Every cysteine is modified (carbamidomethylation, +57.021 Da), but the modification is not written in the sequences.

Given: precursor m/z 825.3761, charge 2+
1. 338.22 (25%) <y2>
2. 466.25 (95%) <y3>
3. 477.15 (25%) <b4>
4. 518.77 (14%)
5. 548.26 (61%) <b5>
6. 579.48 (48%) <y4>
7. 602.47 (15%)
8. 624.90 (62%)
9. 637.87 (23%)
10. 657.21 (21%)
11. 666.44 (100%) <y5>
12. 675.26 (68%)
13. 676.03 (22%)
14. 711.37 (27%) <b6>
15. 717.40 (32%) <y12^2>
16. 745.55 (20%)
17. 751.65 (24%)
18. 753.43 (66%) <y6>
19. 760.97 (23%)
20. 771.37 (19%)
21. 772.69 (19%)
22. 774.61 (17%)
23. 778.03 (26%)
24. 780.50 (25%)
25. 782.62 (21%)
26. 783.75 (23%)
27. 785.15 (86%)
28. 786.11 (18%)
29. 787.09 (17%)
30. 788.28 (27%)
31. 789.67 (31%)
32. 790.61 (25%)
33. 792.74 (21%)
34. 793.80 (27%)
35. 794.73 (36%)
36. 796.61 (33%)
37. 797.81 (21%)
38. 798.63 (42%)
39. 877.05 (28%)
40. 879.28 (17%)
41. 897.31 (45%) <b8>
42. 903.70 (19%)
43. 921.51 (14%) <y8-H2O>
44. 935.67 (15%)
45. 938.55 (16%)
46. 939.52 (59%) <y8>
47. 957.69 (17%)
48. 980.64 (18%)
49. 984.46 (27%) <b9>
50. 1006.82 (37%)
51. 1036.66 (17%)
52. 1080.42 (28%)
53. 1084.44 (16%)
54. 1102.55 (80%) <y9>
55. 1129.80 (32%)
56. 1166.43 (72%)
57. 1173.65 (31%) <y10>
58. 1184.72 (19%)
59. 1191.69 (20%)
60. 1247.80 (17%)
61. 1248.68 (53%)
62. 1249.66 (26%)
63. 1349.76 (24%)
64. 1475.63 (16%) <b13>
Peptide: (+27.99)-STM(+15.99)LAYDASSIQYR [70%]; alternatively S(+27.99)TM(+15.99)LAYDASSIQYR [10%]; alternatively ST(+27.99)M(+15.99)LAYDASSIQYR [5%]
The doubt is over which residue is modified.
Neutral mass: 1648.738 Da

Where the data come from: Organisms in this study: Mus musculus and Rattus norvegicus. Experimental condition: material: brain membrane fraction; treatment: affinity purification with anti-GBRA1; method: Orbitrap Elite, CID top10. Proteolytic enzyme: trypsin. Expect fragment mass errors of up to 0.5 m/z.